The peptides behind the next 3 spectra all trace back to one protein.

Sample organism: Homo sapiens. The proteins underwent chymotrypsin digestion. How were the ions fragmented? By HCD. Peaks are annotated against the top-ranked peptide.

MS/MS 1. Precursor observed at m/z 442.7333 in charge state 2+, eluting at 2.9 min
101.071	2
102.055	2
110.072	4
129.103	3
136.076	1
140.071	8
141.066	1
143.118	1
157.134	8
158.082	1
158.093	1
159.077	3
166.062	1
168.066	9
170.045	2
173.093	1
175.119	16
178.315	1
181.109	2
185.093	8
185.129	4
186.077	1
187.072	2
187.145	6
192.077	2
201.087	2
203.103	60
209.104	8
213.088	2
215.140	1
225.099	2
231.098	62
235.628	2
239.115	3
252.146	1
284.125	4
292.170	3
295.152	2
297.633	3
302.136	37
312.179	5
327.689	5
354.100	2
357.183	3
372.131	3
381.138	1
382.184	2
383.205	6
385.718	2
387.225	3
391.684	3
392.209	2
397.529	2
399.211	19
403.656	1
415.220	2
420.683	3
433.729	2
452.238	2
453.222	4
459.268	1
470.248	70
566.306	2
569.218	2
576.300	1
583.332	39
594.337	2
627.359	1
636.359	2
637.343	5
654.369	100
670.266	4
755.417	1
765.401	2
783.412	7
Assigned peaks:
mz,ion
175.12,y1 +R
312.18,y2 +H
399.21,y3 +S
470.25,y4 +A
235.63,y4++
583.33,y5 +I
292.17,y5++
654.37,y6 +A
327.69,y6++
783.41,y7 +E
392.21,y7++
231.10,b2 +TE
302.14,b3 +A
415.22,b4 +I
158.09,y1-NH3
295.15,y2-NH3
382.18,y3-NH3
452.24,y4-H2O
453.22,y4-NH3
566.31,y5-NH3
636.36,y6-H2O
637.34,y6-NH3
765.40,y7-H2O
383.21,y7-H2O++
213.09,b2-H2O
284.13,b3-H2O
203.10,a2
387.23,a4
433.73,prec-H2O++
141.07,internal AS-H2O
157.13,internal AI-CO
159.08,internal AS
173.09,internal EA-CO
185.13,internal AI
201.09,internal EA
225.10,internal SH
102.06,E immonium
110.07,H immonium
Peptide matches: {"TEAIASHR": "99%"}

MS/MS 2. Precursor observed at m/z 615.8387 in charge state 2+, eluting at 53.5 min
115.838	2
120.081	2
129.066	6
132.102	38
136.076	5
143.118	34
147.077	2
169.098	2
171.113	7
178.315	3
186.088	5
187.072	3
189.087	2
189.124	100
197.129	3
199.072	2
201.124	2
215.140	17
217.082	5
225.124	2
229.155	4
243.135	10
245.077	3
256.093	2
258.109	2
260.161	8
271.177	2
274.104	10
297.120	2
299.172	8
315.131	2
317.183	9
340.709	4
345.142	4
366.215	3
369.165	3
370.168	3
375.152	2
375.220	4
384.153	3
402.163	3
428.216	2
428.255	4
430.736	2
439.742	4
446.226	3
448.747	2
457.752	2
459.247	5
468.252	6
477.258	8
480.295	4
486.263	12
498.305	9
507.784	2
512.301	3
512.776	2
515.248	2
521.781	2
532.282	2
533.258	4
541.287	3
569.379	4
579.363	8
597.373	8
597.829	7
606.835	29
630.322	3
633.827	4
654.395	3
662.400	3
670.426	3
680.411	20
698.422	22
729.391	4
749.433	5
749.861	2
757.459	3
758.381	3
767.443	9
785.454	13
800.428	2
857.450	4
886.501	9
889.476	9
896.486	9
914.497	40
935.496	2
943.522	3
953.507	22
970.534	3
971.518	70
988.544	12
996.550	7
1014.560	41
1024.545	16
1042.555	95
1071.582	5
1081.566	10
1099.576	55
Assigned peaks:
mz,ion
132.10,y1 +L
189.12,y2 +G
260.16,y3 +A
317.18,y4 +G
446.23,y5 +E
533.26,y6 +S
889.48,y9 +RVT
988.54,y10 +V
243.14,b2 +EL
498.31,b4 +VR
597.37,b5 +V
698.42,b6 +T
785.45,b7 +S
914.50,b8 +E
457.75,b8++
971.52,b9 +G
486.26,b9++
1042.56,b10 +A
521.78,b10++
1099.58,b11 +G
171.11,y2-H2O
299.17,y4-H2O
428.22,y5-H2O
515.25,y6-H2O
970.53,y10-H2O
225.12,b2-H2O
480.30,b4-H2O
579.36,b5-H2O
680.41,b6-H2O
340.71,b6-H2O++
767.44,b7-H2O
896.49,b8-H2O
448.75,b8-H2O++
953.51,b9-H2O
477.26,b9-H2O++
1024.55,b10-H2O
512.78,b10-H2O++
1081.57,b11-H2O
541.29,b11-H2O++
215.14,a2
569.38,a5
670.43,a6
757.46,a7
886.50,a8
943.52,a9
1014.56,a10
1071.58,a11
606.84,prec-H2O++
129.07,internal GA
186.09,internal GAG
187.07,internal EG
189.09,internal TS
199.07,internal SE-H2O
201.12,internal VT
217.08,internal SE
256.09,internal SEG-H2O
258.11,internal EGA
274.10,internal SEG
315.13,internal EGAG
345.14,internal SEGA
375.15,internal TSEG
Peptide matches: {"ELVRVTSEGAGL": "99%"}

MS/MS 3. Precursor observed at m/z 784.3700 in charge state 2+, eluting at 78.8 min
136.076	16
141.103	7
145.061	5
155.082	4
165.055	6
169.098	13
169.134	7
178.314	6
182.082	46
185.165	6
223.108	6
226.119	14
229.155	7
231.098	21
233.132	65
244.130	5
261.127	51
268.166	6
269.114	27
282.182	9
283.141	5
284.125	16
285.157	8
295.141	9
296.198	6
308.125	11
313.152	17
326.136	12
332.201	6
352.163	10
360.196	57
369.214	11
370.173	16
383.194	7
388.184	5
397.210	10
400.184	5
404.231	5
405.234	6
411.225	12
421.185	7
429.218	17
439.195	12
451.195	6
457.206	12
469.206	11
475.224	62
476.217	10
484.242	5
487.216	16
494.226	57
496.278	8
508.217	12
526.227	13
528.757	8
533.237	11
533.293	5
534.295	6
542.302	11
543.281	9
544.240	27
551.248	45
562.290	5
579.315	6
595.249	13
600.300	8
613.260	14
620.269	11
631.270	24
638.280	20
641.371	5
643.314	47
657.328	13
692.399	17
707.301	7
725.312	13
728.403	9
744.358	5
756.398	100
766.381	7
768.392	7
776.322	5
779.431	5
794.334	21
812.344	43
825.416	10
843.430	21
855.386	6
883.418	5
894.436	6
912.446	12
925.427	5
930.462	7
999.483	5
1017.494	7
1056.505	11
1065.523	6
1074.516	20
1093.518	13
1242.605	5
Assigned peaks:
mz,ion
182.08,y1 +Y
269.11,y2 +S
326.14,y3 +G
494.23,y5 +PA
551.25,y6 +G
638.28,y7 +S
725.31,y8 +S
812.34,y9 +S
925.43,y10 +I
1093.52,y12 +PA
261.13,b2 +M(ox)I
360.20,b3 +V
475.22,b4 +D
643.31,b6 +PA
756.40,b7 +I
843.43,b8 +S
930.46,b9 +S
1017.49,b10 +S
1074.52,b11 +G
1242.61,b13 +PA
308.13,y3-H2O
476.22,y5-H2O
533.24,y6-H2O
620.27,y7-H2O
707.30,y8-H2O
794.33,y9-H2O
296.20,b3-CH4SO
411.23,b4-CH4SO
579.32,b6-CH4SO
692.40,b7-CH4SO
779.43,b8-CH4SO
825.42,b8-H2O
912.45,b9-H2O
999.48,b10-H2O
1056.51,b11-H2O
233.13,a2
332.20,a3
728.40,a7
141.10,internal PA-CO
145.06,internal SG
155.08,internal GP
169.10,internal PA
226.12,internal GPA
282.18,internal PAI
283.14,internal GPAG
284.13,internal DPA
313.15,internal SGPA
369.21,internal PAIS
383.19,internal VDPA
397.21,internal DPAI
543.28,internal PAISSS
136.08,Y immonium
Peptide matches: {"M(ox)IVDPAISSSGPAGSY": "99%"}

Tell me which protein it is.
Lysosomal alpha-glucosidase (GAA, P10253).

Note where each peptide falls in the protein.
MIVDPAISSSGPAGSY (440-455), TEAIASHR (578-585), ELVRVTSEGAGL (888-899).

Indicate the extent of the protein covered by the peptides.
Coverage = 36/952 residues = 4%.